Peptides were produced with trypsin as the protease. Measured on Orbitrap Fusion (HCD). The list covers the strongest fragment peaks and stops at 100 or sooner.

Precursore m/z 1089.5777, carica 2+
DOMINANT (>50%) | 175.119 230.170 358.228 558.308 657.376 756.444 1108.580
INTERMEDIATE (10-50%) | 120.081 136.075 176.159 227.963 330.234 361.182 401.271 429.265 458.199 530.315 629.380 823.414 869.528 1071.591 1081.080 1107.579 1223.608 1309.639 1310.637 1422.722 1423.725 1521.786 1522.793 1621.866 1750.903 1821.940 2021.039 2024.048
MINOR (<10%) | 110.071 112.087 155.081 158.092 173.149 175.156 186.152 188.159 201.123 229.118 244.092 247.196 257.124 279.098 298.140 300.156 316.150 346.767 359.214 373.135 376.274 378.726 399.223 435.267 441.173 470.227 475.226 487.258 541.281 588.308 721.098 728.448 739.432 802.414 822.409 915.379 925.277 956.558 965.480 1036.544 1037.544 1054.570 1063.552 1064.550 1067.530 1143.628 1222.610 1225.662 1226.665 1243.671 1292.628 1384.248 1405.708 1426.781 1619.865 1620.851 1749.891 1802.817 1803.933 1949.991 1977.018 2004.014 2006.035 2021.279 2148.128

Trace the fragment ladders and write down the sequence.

Precursor record: m/z 1089.5777 | charge 2+ | neutral mass 2177.141 Da.

The y ladder begins at 19.018 (water plus a proton) and is read from the C-terminus:
y1 175.119: +156.101 = R
y? 361.182: +186.063 = a gap (could be W, or A + D, or E + G, in either order)
y? 475.226: +114.044 = N
y? 588.308: +113.082 = L/I
y? 822.409: +234.101 = a gap (could be A + Y, or F + S, or H + P, in either order)
y? 1036.544: +214.135 = a gap (could be L/I + T, in either order)
y? 1107.579: +71.035 = A
y? 1222.610: +115.031 = D
y? 1309.639: +87.029 = S
y? 1422.722: +113.083 = L/I
y? 1521.786: +99.064 = V
y? 1620.851: +99.065 = V
y? 1749.891: +129.040 = E
Mass difference, last y ion to MH+: 428.26 = a gap (could be A + Q, after taking off the terminal +229.16, in either order)

Series: b; read from: N-terminus; start: a proton (1.007):
b1 358.228: +357.221 = Q with the terminal +229.16
b2 429.265: +71.037 = A
b3 558.308: +129.043 = E
b4 657.376: +99.068 = V
b5 756.444: +99.068 = V
b6 869.528: +113.084 = L/I
b7 956.558: +87.030 = S
b8 1071.591: +115.033 = D
b10 1243.671: +172.080 = a gap (could be A + T, in either order)

The complement of y 1036.544 lies 101.06 from b 1243.671: T
The complement of y 822.409 lies 113.08 from b 1243.671: L/I

Sequence with mass gaps: (+229.16)-QAEVVLSDATL[gap 234.101]LN[gap 186.063]R. L stands for leucine or isoleucine, which have the same mass.

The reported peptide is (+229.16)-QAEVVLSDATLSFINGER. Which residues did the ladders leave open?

234.101 = SF (calculated 234.100)
186.063 = GE (calculated 186.064)
The whole peptide comes to 2177.153 Da, against 2177.141 measured.

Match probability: 0.90
Interpreted peaks: immonium R-NH3 = 112.09; immonium F = 120.08; y1-NH3 = 158.09; y1 = 175.12; LS internal = 201.12; EV internal = 229.12; intact tag = 230.17; LSD-H2O internal = 298.14; AEV internal = 300.16; LSD internal = 316.15; a1 = 330.23; b1 = 358.23; y3 = 361.18; AEVV internal = 399.22; a2 = 401.27; b2 = 429.27; y4-NH3 = 458.20; y4 = 475.23; a3 = 530.32; b3-NH3 = 541.28; b3 = 558.31; y5 = 588.31; a4 = 629.38; b4 = 657.38; a5 = 728.45; b5 = 756.44; y15-NH3++ = 802.41; y7 = 822.41; b6 = 869.53; b7 = 956.56; y9 = 1036.54; y9 isotope = 1037.54; b8-NH3 = 1054.57; b8 = 1071.59; prec-NH3++ = 1081.08; y10 = 1107.58; y10 isotope = 1108.58; y11 = 1222.61; b10-H2O = 1225.66; b10-H2O isotope = 1226.67; b10 = 1243.67; y12 = 1309.64; y13 = 1422.72; y13 isotope = 1423.73; y14 = 1521.79; y15 = 1620.85; y16 = 1749.89